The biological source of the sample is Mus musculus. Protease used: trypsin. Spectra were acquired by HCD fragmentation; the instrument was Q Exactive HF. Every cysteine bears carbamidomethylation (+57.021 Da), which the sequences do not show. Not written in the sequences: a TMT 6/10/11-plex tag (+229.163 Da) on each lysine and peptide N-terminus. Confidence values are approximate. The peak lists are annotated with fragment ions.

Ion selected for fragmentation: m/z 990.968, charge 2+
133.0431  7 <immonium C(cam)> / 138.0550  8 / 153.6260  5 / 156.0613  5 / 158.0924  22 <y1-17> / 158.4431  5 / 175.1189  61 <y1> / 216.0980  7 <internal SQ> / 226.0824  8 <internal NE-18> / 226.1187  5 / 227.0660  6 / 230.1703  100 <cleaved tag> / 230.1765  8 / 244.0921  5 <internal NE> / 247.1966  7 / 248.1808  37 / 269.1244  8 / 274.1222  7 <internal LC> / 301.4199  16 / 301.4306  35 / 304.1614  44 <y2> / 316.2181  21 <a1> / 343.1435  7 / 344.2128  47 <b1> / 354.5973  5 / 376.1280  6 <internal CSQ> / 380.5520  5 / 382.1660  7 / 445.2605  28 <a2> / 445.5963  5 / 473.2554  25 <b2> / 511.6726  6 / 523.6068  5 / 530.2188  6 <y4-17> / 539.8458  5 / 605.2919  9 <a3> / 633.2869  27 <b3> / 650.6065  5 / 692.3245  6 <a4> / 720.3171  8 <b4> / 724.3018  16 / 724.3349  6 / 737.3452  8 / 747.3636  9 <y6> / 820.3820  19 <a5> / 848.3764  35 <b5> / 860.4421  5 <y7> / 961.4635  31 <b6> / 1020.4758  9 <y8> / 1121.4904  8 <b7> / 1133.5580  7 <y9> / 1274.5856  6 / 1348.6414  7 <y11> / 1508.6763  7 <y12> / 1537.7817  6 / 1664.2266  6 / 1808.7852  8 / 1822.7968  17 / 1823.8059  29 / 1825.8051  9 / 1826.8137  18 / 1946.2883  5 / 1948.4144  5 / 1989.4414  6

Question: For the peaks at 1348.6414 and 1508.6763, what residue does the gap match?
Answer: A residue mass of 160.0306, that of cysteine (C) with carbamidomethylation, matches the observed gap of 160.0349.

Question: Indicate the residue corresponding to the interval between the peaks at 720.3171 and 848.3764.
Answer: Measured gap 128.0593 versus residue mass 128.0586: a match to glutamine (Q).

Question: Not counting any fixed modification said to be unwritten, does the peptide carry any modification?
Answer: No, there is none to report.

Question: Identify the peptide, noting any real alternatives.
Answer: NECSQLCLSLNEER
Reliability: 0.99